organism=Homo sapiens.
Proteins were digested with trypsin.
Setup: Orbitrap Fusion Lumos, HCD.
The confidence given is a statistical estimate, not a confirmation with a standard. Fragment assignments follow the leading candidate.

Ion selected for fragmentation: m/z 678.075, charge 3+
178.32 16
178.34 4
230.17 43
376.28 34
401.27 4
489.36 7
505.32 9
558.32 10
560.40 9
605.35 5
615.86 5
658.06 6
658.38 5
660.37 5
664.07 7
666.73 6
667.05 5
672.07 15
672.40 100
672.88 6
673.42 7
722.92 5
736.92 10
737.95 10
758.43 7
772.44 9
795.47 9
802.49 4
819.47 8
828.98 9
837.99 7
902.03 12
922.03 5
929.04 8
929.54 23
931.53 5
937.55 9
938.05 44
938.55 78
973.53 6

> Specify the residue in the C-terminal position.
K, that is, lysine.

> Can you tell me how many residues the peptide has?
It contains 12 residues.

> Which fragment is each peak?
{"376.28": "y1 +K(+229.16)", "489.36": "y2 +L", "560.40": "y3 +A", "802.49": "y5 +NQ", "673.42": "y8^2+ +VSK(+229.16)", "737.95": "y9^2+ +E", "795.47": "y10^2+ +D", "558.32": "b3 +(+229.16)-GRD", "615.86": "b7^2+", "672.88": "b8^2+ +N", "736.92": "b9^2+ +Q", "772.44": "b10^2+ +A", "828.98": "b11^2+ +L", "672.07": "parent-H2O^3+", "672.40": "parent-NH3^3+", "230.17": "intact tag"}

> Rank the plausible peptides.
(+229.16)-GRDEVSK(+229.16)NQALK(+229.16) (99%)

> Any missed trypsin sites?
2, after R2 and K7.

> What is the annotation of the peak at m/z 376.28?
What appears at m/z 376.28 is y1, namely the last residue (K), charge 1+.